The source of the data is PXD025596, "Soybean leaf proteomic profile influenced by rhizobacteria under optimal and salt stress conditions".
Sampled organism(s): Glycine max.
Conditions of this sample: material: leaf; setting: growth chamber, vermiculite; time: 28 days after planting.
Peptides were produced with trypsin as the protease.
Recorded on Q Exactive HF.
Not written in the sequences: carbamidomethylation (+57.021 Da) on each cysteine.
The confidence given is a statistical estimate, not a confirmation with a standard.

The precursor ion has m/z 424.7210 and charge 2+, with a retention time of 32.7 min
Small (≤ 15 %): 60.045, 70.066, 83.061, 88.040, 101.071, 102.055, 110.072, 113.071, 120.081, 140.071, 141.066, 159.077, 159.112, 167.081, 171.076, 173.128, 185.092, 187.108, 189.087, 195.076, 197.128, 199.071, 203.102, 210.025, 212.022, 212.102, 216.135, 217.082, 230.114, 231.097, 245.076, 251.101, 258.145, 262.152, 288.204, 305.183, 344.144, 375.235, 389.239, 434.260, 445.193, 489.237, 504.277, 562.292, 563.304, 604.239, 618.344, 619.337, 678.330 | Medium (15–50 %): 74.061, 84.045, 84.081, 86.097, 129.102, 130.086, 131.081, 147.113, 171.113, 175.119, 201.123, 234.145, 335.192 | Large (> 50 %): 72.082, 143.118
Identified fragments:
m/z 147.113: y(1) +K
m/z 234.145: y(2) +S
m/z 335.192: y(3) +T
m/z 434.260: y(4) +V
m/z 563.304: y(5) +E
m/z 678.330: y(6) +D
m/z 171.113: b(2) +AV
m/z 129.102: y(1)-H2O
m/z 130.086: y(1)-NH3
m/z 216.135: y(2)-H2O
m/z 143.118: a(2)
m/z 258.145: a(3)
m/z 344.144: internal VDE
m/z 445.193: internal DEVT
m/z 60.045: immonium S
m/z 72.082: immonium V
m/z 74.061: immonium T
m/z 84.045: immonium E-H2O
m/z 84.081: immonium K-NH3
m/z 88.040: immonium D
m/z 102.055: immonium E
Suggested sequence: AVDEVTSK - 95%
Mods: none
Elemental formula: C35H61N9O15
Calculated monoisotopic mass: 847.4287 Da
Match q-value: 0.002
Neutral mass: 847.427 Da